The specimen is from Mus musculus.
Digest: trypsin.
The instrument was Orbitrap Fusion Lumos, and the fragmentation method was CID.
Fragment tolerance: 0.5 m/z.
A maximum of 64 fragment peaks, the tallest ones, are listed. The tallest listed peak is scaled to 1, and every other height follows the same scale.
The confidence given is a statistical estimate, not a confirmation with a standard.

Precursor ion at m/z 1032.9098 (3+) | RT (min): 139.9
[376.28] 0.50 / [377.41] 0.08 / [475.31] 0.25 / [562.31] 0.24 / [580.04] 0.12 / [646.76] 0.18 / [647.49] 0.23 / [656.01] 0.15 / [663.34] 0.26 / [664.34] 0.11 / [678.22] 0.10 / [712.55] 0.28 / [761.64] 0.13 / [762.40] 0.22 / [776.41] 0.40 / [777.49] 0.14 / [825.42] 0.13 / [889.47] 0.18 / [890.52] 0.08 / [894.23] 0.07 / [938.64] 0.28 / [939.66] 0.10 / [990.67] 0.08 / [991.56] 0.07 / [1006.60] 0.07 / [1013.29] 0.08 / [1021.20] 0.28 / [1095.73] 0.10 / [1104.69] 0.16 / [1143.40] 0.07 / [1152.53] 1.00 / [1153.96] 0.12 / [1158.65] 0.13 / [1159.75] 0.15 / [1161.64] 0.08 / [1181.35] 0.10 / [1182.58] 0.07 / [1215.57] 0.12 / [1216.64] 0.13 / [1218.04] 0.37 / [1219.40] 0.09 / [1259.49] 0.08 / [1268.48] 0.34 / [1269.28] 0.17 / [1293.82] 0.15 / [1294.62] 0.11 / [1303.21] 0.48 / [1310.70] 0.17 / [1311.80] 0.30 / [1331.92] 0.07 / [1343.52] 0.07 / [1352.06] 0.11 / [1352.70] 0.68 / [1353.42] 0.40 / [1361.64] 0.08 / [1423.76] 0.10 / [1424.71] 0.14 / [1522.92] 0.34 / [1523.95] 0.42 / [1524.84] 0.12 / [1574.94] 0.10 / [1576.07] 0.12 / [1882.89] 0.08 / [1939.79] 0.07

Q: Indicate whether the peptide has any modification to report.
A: The answer is yes: a TMT 6/10/11-plex tag on the N-terminus and a TMT 6/10/11-plex tag on K25.

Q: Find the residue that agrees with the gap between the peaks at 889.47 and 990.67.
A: The step is 101.20; threonine (T) has residue mass 101.05 and matches it.

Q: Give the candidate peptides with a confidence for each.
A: (tmt)-TYALFIGDTVLVDEDGPATILTSVK(tmt) (confidence 99%)

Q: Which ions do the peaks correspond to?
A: y1 = 376.28, y2 = 475.31, y3 = 562.31, y4 = 663.34, y5 = 776.41, y6 = 889.47, y7 = 990.67, y9 = 1158.65, y9^2 = 580.04, y10 = 1215.57, y13 = 1574.94, y15^2 = 894.23, b4 = 678.22, b5 = 825.42, b6 = 938.64, b10 = 1310.70, b10^2 = 656.01, b11 = 1423.76, b11^2 = 712.55, b12 = 1522.92, b12^2 = 762.40, b19^2 = 1104.69, b21^2 = 1218.04, b22^2 = 1268.48, b23^2 = 1311.80, b24^2 = 1361.64, b19-H2O^2 = 1095.73, y1 13C = 377.41, y4 13C = 664.34, y5 13C = 777.49, y6 13C = 890.52, b6 13C = 939.66, y13 13C = 1576.07

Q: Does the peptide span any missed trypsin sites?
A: Zero missed sites.

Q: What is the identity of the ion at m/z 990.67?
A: The signal at m/z 990.67 corresponds to y7, namely the last 7 residues (TILTSVK), charge 1+.